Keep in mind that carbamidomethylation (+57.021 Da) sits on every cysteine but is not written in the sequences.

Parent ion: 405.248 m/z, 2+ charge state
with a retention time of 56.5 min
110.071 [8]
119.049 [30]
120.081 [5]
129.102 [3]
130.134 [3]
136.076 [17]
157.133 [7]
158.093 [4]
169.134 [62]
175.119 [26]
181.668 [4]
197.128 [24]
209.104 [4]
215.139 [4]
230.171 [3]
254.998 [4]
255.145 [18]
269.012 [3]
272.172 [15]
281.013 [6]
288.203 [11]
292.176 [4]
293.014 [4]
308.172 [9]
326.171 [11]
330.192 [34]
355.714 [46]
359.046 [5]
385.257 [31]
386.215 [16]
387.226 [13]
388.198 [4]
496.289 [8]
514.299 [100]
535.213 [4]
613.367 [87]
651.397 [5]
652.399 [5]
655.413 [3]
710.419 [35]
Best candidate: VPVEIPR - 0.99
Elemental formula: C37H64N10O10
Theoretical neutral mass: 808.4807 Da
Explained intensity: 68%
Backbone bonds with an ion: 6 of 6
Taxon: Mycobacterium tuberculosis
Fragment assignments:
158.093,y1-NH3+
169.134,a2+
175.119,y1+
197.128,b2+
255.145,y2-NH3+
272.172,y2+
326.171,internal PVE
355.714,y6++
385.257,y3+
496.289,y4-H2O+
514.299,y4+
613.367,y5+
710.419,y6+

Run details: Organism of origin: Mycobacterium tuberculosis H37Rv. Enzymatic digestion was performed using trypsin. For these measurements the instrument was Orbitrap Eclipse.